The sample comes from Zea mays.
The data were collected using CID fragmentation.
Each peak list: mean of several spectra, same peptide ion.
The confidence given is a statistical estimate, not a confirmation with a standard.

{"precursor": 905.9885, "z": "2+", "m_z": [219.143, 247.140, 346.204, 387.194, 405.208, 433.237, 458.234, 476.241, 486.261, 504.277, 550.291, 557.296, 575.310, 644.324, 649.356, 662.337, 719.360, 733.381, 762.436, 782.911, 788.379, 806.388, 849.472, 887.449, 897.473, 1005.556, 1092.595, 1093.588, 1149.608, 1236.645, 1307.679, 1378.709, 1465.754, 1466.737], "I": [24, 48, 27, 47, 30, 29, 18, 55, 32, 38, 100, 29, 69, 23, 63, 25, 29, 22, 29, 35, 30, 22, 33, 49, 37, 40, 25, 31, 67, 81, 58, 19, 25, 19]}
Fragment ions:
a2	219.143
b2	247.140
b3	346.204
FVSA internal	405.208
b4	433.237
y4-NH3	476.241
b5-H2O	486.261
b5	504.277
y5	550.291
b6-H2O	557.296
b6	575.310
b7-H2O	644.324
y6	649.356
b7	662.337
b8	719.360
y16(2+)	733.381
y7	762.436
y17(2+)	782.911
b9-H2O	788.379
b9	806.388
y8	849.472
b10-H2O	887.449
prec-NH3(2+)	897.473
y10	1005.556
y11	1092.595
y11+i	1093.588
y12	1149.608
y13	1236.645
y14	1307.679
y15	1378.709
y16	1465.754
y16+i	1466.737
Shortlist:
#1 VFVSAASGSVGSLVGQFAK | 99%
Theoretical neutral mass: 1809.9625 Da; Explained intensity: 95%